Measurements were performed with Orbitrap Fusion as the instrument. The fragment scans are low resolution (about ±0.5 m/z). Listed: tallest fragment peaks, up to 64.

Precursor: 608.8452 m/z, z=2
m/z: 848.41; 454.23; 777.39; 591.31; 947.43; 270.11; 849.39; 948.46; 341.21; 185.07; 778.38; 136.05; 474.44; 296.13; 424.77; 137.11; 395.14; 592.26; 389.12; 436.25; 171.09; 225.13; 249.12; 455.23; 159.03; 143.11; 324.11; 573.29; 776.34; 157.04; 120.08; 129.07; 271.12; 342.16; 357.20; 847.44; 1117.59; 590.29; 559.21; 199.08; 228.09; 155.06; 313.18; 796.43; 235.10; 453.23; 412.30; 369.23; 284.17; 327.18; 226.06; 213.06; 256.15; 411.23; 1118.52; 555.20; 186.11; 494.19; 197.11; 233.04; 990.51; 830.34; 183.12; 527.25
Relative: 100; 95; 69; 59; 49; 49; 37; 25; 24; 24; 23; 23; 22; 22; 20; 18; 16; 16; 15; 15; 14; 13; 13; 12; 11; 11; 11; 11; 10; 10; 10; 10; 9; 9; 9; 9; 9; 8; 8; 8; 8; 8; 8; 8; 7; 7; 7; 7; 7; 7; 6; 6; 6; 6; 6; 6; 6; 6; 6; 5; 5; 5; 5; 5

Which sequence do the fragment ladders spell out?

The precursor, m/z 608.8452 with charge state 2+, has neutral mass 1215.676 Da.

y series from the C-terminal end, starting value H2O + H+ (19.018):
y 185.07: +166.05 = an open gap
y 256.15: +71.08 = A
y 357.20: +101.05 = T
y 454.23: +97.03 = P
y 591.31: +137.08 = H
y 777.39: +186.08 = W
y 848.41: +71.02 = A
y 947.43: +99.02 = V
y 1117.59: +170.16 = possibly A + V, or G + L/I
Delta mass, final y ion to intact peptide (MH+): 99.09 = V

With a proton (1.007) as the starting point, the b ladder from the N-terminus reads:
b 157.04: +156.03 = possibly R, or G + V
b 270.11: +113.07 = L/I
b 369.23: +99.12 = V

The complement of y 1117.59 lies 56.94 from b 157.04: G

So far the sequence reads VGLVAWHPTA[gap 166.05], with masses in place of the unread parts. L stands for leucine or isoleucine, which have the same mass.

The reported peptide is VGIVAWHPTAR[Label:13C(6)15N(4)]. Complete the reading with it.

R[Label:13C(6)15N(4)] weighs 166.109, for the gap of 166.05.
Calculated mass 1215.675 Da; observed 1215.676 Da.

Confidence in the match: 99%
Assigned peaks: {"y7": 848.41, "y4": 454.23, "y6": 777.39, "y5": 591.31, "y8": 947.43, "b3": 270.11, "y7+i": 849.39, "y8+i": 948.46, "a4": 341.21, "y1": 185.07, "y6+i": 778.38, "y8^2": 474.44, "y5^2": 296.13, "y7^2": 424.77, "y5+i": 592.26, "y6^2": 389.12, "y4-18": 436.25, "y4+i": 455.23, "Imm-W": 159.03, "y5-18": 573.29, "b2": 157.04, "a2": 129.07, "y3": 357.20, "y10": 1117.59, "y10^2": 559.21, "a5": 412.30, "b4": 369.23, "y2": 256.15, "y10+i": 1118.52, "y7-18": 830.34}